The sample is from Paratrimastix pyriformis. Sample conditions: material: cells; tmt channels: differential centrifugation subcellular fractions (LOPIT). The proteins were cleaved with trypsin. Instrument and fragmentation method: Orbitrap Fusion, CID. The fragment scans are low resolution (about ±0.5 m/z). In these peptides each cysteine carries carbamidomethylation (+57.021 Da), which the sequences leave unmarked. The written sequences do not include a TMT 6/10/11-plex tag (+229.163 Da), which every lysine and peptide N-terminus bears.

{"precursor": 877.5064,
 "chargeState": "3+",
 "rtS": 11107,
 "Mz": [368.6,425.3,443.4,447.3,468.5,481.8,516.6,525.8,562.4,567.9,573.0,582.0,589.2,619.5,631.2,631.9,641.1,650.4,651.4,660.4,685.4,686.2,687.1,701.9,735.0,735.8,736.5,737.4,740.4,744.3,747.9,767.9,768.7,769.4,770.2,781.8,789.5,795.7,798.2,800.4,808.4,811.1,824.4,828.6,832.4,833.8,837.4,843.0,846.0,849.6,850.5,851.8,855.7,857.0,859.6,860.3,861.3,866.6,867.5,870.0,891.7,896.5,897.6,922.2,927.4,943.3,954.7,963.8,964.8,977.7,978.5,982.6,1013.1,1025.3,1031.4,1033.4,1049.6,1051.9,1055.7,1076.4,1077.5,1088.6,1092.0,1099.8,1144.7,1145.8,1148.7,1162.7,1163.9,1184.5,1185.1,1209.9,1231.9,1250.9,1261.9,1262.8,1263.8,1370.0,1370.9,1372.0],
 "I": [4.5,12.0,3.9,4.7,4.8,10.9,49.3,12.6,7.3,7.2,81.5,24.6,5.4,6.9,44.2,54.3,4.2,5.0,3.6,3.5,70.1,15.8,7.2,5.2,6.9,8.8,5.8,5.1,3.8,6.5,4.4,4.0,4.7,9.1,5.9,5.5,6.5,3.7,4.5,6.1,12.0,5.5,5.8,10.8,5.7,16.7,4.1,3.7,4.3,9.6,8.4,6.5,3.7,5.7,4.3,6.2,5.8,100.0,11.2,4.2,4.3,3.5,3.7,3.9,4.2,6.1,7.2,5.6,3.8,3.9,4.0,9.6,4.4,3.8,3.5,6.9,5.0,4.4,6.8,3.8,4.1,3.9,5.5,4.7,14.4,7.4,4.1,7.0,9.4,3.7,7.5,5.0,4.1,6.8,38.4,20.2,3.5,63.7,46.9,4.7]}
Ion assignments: y2+ at 562.4; y8+ at 1144.7; y8++ at 573.0; y10+ at 1370.0; y10++ at 685.4; b4+ at 736.5; b5+ at 849.6; b5++ at 425.3; b7+ at 1049.6; b8+ at 1162.7; b8++ at 582.0; b9+ at 1261.9; b9++ at 631.2; y8+ 13C at 1145.8; b9+ 13C at 1262.8; y10+ 13C at 1370.9
Likeliest peptide: YPVFLLSLVPQPGVDVDWK (confidence 0.99)
Mods: only the fixed ones; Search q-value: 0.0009; Neutral mass: 2629.497 Da